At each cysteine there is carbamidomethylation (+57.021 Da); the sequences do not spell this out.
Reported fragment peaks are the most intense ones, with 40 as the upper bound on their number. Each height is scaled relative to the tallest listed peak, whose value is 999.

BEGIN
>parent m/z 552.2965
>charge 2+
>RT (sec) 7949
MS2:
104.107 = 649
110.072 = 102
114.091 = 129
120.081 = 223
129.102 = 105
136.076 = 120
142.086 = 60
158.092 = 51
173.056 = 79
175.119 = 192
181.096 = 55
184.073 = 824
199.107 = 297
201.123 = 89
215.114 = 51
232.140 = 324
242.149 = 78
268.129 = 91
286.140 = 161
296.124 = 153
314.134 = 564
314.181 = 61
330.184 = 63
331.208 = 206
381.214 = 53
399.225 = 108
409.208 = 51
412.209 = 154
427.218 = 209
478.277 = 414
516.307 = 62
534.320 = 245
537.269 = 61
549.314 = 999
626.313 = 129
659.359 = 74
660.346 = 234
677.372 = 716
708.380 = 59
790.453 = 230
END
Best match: [Formyl]-IGDLQAFVGR, probability 0.90
PTMs: formylation on the N-terminus
Formula: C49H78N14O15
Precursor mass error: +1.2 ppm
Intensity explained: 68%
Order taken from the database: none
Peaks accounted for: 114.091 = a1; 120.081 = imm(F); 142.086 = b1; 158.092 = y1-17; 173.056 = internal GD; 175.119 = y1; 181.096 = b2-18; 199.107 = b2; 215.114 = y2-17; 232.140 = y2; 242.149 = internal LQ; 286.140 = a3; 296.124 = b3-18; 314.134 = b3; 314.181 = y3-17; 331.208 = y3; 399.225 = a4; 409.208 = b4-18; 427.218 = b4; 478.277 = y4; 537.269 = b5-18; 549.314 = y5; 626.313 = b6; 660.346 = y6-17; 677.372 = y6; 790.453 = y7

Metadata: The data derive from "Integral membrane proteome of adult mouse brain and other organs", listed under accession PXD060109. Organism(s): Mus musculus. Sample details: genotype: wild type; material: intestine; extract: integral membrane fraction (carbonate-extracted); time: adult. The proteins underwent trypsin digestion.